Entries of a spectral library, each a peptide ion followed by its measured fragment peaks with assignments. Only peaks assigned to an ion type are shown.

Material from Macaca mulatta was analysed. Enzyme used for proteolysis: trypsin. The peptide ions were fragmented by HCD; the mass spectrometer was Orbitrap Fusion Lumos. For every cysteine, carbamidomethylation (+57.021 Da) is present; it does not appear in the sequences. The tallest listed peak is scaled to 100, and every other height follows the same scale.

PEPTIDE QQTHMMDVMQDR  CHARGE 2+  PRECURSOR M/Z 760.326
175.119	26 <y1>
239.114	17 <b2-H2O>
240.097	7 <b2-NH3>
257.125	7 <b2>
340.164	5 <b3-H2O>
418.206	6 <y3>
478.206	22 <b4-NH3>
549.247	10 <y4>
581.745	13 <y9(2+)>
609.246	12 <b5-NH3>
632.270	7 <y10(2+)>
648.315	32 <y5>
751.325	69 <prec-H2O(2+)>
751.821	100 <prec-NH3(2+)>
763.343	19 <y6>
855.318	13 <b7-NH3>
894.381	44 <y7>
954.391	5 <b8-NH3>
1025.423	52 <y8>
1162.479	29 <y9>
1263.526	32 <y10>
ID confidence: high

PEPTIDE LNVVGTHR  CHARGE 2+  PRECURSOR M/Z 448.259
110.071	9 <imm. H>
158.093	2 <y1-NH3>
171.150	6 <int VV-CO>
175.119	18 <y1>
186.124	13 <int NV-CO>
199.144	2 <int VV>
200.140	12 <a2>
211.108	20 <b2-NH3>
214.119	7 <int NV>
228.135	99 <b2>
285.162	4 <y5(2+)>
295.150	2 <y2-NH3>
299.209	2 <a3>
310.177	2 <b3-NH3>
312.180	5 <y2>
327.204	23 <b3>
334.696	3 <y6(2+)>
391.718	3 <y7(2+)>
413.226	5 <y3>
439.752	2 <prec-NH3(2+)>
452.236	4 <y4-H2O>
453.224	5 <y4-NH3>
470.248	100 <y4>
552.292	6 <y5-NH3>
569.317	100 <y5>
651.359	3 <y6-NH3>
668.385	66 <y6>
765.405	3 <y7-NH3>
782.428	27 <y7>
ID confidence: high

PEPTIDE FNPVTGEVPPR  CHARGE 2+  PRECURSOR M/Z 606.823
120.080	27 <imm. F>
169.133	34 <int PV-CO>
175.119	4 <y1>
197.128	20 <int PV>
201.124	2 <int VT>
212.103	1 <int NP>
234.124	5 <a2>
245.092	13 <b2-NH3>
262.118	31 <b2>
272.171	2 <y2>
280.165	2 <int PVT-H2O>
298.176	10 <int PVT>
311.171	3 <int NPV>
351.213	2 <y3-H2O>
352.197	5 <y3-NH3>
355.200	2 <int PVTG>
359.172	6 <b3>
369.225	28 <y3>
378.205	2 <y7(2+)>
430.245	2 <a4>
441.215	3 <b4-NH3>
458.238	3 <b4>
467.262	10 <y9-H2O(2+)>
468.293	14 <y4>
476.267	45 <y9(2+)>
484.241	5 <int PVTGE>
533.291	2 <y10(2+)>
542.257	2 <b5-NH3>
583.308	4 <int PVTGEV>
597.335	4 <y5>
654.358	32 <y6>
755.405	100 <y7>
854.472	16 <y8>
951.526	73 <y9>
ID confidence: high

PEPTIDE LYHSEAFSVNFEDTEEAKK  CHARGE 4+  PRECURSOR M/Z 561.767
159.113	56 <int SV-CO>
187.108	18 <int SV>
191.119	5 <int AF-CO>
200.139	7 <int AK>
207.113	13 <int FS-CO>
214.119	12 <int VN>
219.114	7 <int AF>
234.124	46 <int NF-CO>
235.108	13 <int FS>
249.124	13 <int FE-CO>
249.160	8 <a2>
262.119	13 <int NF>
275.208	10 <y2>
277.118	13 <int FE>
346.246	16 <y3>
353.192	7 <y6(2+)>
402.195	6 <y7-NH3(2+)>
410.705	33 <y7(2+)>
414.214	20 <b3>
459.215	6 <b8-H2O(2+)>
466.225	21 <y12(3+)>
475.223	12 <y8(2+)>
475.290	18 <y4>
548.762	44 <y9(2+)>
597.271	37 <y10-NH3(2+)>
604.330	17 <y5>
605.786	80 <y10(2+)>
612.279	16 <b5-H2O>
630.290	21 <b5>
655.322	29 <y11(2+)>
698.834	45 <y12(2+)>
701.328	100 <b6>
705.379	35 <y6>
772.365	10 <y13(2+)>
802.396	15 <y7-H2O>
820.405	96 <y7>
848.398	39 <b7>
917.419	52 <b8-H2O>
931.435	19 <y8-H2O>
932.417	9 <y8-NH3>
935.429	49 <b8>
949.447	83 <y8>
1016.485	9 <b9-H2O>
1017.481	9 <b9-H2O+i>
1096.517	38 <y9>
1193.534	11 <y10-NH3>
1210.562	29 <y10>
ID confidence: high